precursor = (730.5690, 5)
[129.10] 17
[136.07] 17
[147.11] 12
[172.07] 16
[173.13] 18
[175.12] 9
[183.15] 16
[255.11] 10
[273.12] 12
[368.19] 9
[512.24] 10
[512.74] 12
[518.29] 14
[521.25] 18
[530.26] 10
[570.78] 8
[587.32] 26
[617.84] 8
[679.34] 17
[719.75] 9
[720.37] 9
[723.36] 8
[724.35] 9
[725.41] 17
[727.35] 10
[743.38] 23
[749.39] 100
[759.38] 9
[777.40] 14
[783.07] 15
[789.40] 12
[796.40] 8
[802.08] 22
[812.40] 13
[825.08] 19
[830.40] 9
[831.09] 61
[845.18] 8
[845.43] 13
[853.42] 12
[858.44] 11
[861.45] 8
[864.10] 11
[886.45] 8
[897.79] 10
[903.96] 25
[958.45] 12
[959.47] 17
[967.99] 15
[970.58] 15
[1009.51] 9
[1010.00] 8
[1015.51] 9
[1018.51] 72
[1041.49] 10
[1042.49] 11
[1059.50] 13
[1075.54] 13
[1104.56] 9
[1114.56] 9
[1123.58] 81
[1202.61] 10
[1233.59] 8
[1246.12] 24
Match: NGTLDKNSQTVSGTPITQTESKKEENETISNVAK
Probability correct: 0.99
Mods: none | Monoisotopic mass: 3647.8126 Da | Precursor error: -1.1 ppm | Bond coverage: 19 of 33 | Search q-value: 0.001 | Protein match: Transcription regulatory protein SNF2 (SNF2, P22082) | Neutral mass: 3647.809 Da | Residues the ladder does not order: N1-G2, L4-N7, P15-I16, E20-K23, E25-N26, E27-I29, S30-A33
Marked peaks:
m/z 147.11: y1+ +K
m/z 518.29: y5+
m/z 861.45: y8+ +ETI
m/z 1104.56: y10+ +EN
m/z 1233.59: y11+ +E
m/z 853.42: y15++
m/z 903.96: y16++ +T
m/z 967.99: y17++ +Q
m/z 1018.51: y18++ +T
m/z 679.34: y18+++
m/z 1123.58: y20++ +PI
m/z 749.39: y20+++
m/z 783.07: y21+++ +T
m/z 1202.61: y22++ +G
m/z 802.08: y22+++
m/z 1246.12: y23++ +S
m/z 831.09: y23+++
m/z 864.10: y24+++ +V
m/z 897.79: y25+++ +T
m/z 172.07: b2+ +NG
m/z 273.12: b3+ +T
m/z 743.38: b7+
m/z 830.40: b8+ +S
m/z 958.45: b9+ +Q
m/z 1059.50: b10+ +T
m/z 530.26: b10++
m/z 129.10: y1-H2O+
m/z 959.47: y17-NH3++
m/z 1009.51: y18-H2O++
m/z 1010.00: y18-NH3++
m/z 1114.56: y20-H2O++
m/z 255.11: b3-H2O+
m/z 368.19: b4-H2O+
m/z 812.40: b8-H2O+
m/z 1041.49: b10-H2O+
m/z 1042.49: b10-NH3+
m/z 521.25: b10-H2O++
m/z 570.78: b11-H2O++

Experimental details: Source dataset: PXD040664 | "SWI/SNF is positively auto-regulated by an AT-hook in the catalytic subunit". The material is from Saccharomyces cerevisiae. Sample details: material: purified SWI/SNF complex bound to nucleosomes; treatment: BS3 crosslinking; dose: 115 uM BS3; time: 2 h crosslinking. Peptides were produced with trypsin as the protease. Measured on LTQ Orbitrap Elite (HCD).